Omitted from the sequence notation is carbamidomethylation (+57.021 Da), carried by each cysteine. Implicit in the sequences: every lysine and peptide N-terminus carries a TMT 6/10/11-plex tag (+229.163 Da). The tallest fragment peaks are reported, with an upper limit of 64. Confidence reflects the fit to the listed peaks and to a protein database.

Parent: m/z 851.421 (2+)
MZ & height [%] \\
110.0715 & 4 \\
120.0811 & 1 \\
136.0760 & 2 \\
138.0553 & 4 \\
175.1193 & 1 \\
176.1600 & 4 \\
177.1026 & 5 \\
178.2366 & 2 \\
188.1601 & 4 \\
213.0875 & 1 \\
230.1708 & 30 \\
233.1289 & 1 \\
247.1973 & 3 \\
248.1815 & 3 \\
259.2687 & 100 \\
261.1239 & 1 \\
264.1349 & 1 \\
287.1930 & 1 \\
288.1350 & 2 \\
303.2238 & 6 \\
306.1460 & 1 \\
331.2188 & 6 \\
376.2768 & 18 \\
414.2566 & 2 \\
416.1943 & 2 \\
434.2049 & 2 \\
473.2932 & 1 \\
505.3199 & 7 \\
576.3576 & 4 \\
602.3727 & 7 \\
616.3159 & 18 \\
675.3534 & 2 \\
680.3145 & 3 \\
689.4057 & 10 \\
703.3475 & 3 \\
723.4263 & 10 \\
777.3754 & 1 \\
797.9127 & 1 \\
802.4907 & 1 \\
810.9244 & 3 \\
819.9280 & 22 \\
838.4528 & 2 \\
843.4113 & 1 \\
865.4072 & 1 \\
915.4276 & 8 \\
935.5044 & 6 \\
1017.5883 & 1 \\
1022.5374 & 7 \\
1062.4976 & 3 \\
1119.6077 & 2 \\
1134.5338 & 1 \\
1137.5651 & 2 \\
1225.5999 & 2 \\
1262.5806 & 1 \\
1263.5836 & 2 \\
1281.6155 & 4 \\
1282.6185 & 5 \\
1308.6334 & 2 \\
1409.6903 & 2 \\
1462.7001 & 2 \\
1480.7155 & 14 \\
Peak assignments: 120.0811 (immonium F) | 230.1708 (cleaved tag) | 303.2238 (a_1) | 331.2188 (b_1) | 376.2768 (y_1) | 414.2566 (b_2-CH4SO) | 505.3199 (y_2) | 576.3576 (y_3) | 616.3159 (b_4-CH4SO) | 680.3145 (b_4) | 703.3475 (b_5-CH4SO) | 723.4263 (y_4) | 838.4528 (y_5) | 915.4276 (b_7-CH4SO) | 935.5044 (y_6) | 1022.5374 (y_7) | 1062.4976 (b_8-CH4SO) | 1137.5651 (y_8) | 1262.5806 (b_10-CH4SO) | 1263.5836 (b_10-CH4SO 13C)
Match: TM(+15.99)SDSPDFAEK - confident, 99%
Formula: C67[13C]8H118N14[15N]2O26S
Monoisotopic mass: 1700.8333 Da
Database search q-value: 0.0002
Precursor neutral mass: 1700.827 Da
Residues the ladder does not order: M2-S3

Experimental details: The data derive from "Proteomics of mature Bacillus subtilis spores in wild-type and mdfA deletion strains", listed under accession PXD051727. The biological source of the sample is Bacillus subtilis PY79. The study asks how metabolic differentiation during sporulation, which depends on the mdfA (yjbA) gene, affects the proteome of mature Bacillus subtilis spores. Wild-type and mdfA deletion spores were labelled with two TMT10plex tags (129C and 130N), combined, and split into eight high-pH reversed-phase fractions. Experimental condition: strain: PY79; material: mature spores; extract: high pH reversed-phase peptide fraction; fraction: 1. Proteins were digested with trypsin. Recorded on Orbitrap Fusion.